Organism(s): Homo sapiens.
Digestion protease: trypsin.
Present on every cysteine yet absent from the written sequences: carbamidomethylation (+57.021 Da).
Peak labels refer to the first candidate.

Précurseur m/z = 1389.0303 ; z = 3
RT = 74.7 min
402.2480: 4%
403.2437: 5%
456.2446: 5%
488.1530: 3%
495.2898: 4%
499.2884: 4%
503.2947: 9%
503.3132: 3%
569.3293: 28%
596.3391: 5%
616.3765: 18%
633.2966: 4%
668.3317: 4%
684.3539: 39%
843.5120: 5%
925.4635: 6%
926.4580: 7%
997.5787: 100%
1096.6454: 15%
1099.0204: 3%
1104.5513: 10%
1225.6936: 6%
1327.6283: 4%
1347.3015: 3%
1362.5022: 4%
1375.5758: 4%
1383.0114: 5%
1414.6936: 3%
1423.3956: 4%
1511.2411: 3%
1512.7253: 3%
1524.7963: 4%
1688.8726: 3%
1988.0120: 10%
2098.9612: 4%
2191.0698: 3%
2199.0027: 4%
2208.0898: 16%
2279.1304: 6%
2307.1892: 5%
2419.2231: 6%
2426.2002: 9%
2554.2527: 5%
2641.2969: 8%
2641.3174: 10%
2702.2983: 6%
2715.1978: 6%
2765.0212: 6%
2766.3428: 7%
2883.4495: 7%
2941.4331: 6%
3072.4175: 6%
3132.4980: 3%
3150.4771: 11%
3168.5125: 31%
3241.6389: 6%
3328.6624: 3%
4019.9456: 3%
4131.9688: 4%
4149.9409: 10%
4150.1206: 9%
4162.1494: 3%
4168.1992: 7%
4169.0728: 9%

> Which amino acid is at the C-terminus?
The residue is arginine (R).

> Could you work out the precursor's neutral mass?
4164.069 Da, from (m/z − 1.00728) × 3.

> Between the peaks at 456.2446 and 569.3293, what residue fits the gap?
Delta = 113.0847; match: leucine or isoleucine (L/I) (residue mass 113.0841).

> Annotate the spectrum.
402.2480 -> y4+ | 503.2947 -> y5+ +T | 616.3765 -> y6+ +I | 843.5120 -> y9+ +GGI | 997.5787 -> y11+ +PG | 499.2884 -> y11++ | 1096.6454 -> y12+ +V | 1225.6936 -> y13+ +E | 1988.0120 -> y19+ | 2208.0898 -> y21+ +GY | 1104.5513 -> y21++ | 2279.1304 -> y22+ +A | 2426.2002 -> y23+ +F | 2554.2527 -> y24+ +Q | 2641.2969 -> y25+ +S | 2883.4495 -> y27+ +EL | 456.2446 -> b4+ | 569.3293 -> b5+ +I | 684.3539 -> b6+ +D | 925.4635 -> b9+ +PGS | 1524.7963 -> b14+ | 2419.2231 -> b22+ | 3168.5125 -> b28+ | 2191.0698 -> y21-NH3+ | 3150.4771 -> b28-H2O+ | 1383.0114 -> parent-H2O+++ | 495.2898 -> internal PGGGII

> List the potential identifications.
IDNLIDPGSPFLELSQFAGYQLYDNEEVPGGGIITGIGR
Assignment confidence: 0.99
Alternative assignments: nothing close

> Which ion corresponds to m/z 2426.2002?
The ion observed at m/z 2426.2002 is y23+. It represents the last 23 residues (FAGYQLYDNEEVPGGGIITGIGR), charge 1+.